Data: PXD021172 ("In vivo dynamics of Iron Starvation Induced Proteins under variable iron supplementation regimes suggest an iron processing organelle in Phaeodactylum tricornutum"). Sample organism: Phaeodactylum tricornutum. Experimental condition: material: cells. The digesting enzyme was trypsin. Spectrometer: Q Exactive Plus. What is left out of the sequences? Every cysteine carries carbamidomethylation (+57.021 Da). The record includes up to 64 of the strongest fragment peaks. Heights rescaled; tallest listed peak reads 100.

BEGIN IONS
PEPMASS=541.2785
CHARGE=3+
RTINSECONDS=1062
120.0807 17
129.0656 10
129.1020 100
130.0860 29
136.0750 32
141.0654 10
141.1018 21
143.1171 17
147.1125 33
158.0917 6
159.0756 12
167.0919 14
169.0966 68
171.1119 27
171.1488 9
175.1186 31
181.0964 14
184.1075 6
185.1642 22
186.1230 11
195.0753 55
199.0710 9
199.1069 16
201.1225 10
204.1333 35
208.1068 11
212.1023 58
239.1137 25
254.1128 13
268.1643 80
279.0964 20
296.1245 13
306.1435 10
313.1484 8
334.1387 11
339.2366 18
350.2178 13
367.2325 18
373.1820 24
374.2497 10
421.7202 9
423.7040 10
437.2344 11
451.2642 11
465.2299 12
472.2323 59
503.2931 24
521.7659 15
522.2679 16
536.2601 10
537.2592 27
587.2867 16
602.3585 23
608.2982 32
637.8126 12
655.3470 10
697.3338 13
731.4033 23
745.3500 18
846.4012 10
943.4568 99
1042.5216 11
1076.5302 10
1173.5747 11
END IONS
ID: NPTPAVVPTHASSTSR
Confidence: 90%
Elemental formula: C68H112N22O24
Calculated mass: 1620.8220 Da
Mass error: -5.1 ppm
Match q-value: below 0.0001
Protein: CSD domain-containing protein (PHATRDRAFT_46078, B7FZZ4)
Protein positions: 26-41
Neutral mass: 1620.814 Da
Residues whose order the peaks leave open: N1-P2, P4-V6, S12-S15
Peak annotations:
175.12 → y1
537.26 → y5
608.30 → y6
745.35 → y7
373.18 → y7(2+)
846.40 → y8
423.70 → y8(2+)
943.46 → y9
472.23 → y9(2+)
1042.52 → y10
521.77 → y10(2+)
655.35 → y13(2+)
437.23 → y13(3+)
212.10 → b2
313.15 → b3
158.09 → y1-NH3
195.08 → b2-NH3
296.12 → b3-NH3
184.11 → a2
268.16 → int PAV
367.23 → int PAVV
522.27 → y10(2+) M+1
Likely interfering peptide: LVHTPSEEEVERAK [z=3] - y1 147.11, b3 350.22, y3 374.25, b4 451.26, y4 503.29, y5 602.36, y6 731.40, y10 1173.57